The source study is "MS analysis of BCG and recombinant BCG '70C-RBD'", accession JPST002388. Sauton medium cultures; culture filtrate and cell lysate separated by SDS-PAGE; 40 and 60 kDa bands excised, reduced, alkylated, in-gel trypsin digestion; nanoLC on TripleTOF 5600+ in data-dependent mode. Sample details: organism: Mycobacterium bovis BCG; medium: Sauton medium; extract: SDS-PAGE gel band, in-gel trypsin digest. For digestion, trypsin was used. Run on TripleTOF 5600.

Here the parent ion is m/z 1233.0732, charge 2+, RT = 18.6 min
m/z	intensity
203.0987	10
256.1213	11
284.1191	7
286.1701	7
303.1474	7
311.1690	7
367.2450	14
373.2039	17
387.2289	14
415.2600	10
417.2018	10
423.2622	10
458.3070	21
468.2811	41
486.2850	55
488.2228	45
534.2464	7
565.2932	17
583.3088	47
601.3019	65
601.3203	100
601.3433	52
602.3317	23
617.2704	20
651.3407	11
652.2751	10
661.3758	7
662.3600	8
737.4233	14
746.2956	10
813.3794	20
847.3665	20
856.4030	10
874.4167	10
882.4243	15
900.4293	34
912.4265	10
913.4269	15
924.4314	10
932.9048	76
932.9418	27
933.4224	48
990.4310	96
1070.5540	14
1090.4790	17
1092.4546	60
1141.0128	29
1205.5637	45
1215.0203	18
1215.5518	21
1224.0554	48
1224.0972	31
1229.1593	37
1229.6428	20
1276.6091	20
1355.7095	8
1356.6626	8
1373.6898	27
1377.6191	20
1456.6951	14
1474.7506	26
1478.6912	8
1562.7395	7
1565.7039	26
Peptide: IATTVDPN(deam)SSTTALTGSTEEGQFH (95%)
Modified residues: deamidation on N8 | Molecular formula: C103H161N27O43 | Calculated monoisotopic mass: 2464.1242 Da | Error: +3.1 ppm | Intensity explained: 66% | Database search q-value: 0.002 | Stretches of unproven order: I1-A2, P7-N8, G16-S17, G21-Q22, F23-H24
Fragment assignments:
b(6): 601.32
y(19)^2: 990.43
y(18)^2: 932.90
y(10): 1092.45
b(5): 486.29
precursor-H2O^2: 1224.06
b(6)-H2O: 583.31
y(11): 1205.56
y(4): 488.22
b(5)-H2O: 468.28
b(9): 900.43
y(22)^2: 1141.01
b(14): 1373.69
y(15): 1565.70
b(15): 1474.75
b(6) M+1: 602.33
b(8): 813.38
y(5): 617.27
y(7): 847.37
y(12): 1276.61
y(13): 1377.62
y(21)^2: 1090.48
int(ATTV): 373.20
b(9)-H2O: 882.42
b(4): 387.23
b(15)-H2O: 1456.70
y(18)-NH3^2: 924.43
int(TT): 203.10
int(TTVD): 417.20
y(6): 746.30
b(14)-H2O: 1355.71
b(14)-NH3: 1356.66
y(14): 1478.69
b(3): 286.17
y(2): 303.15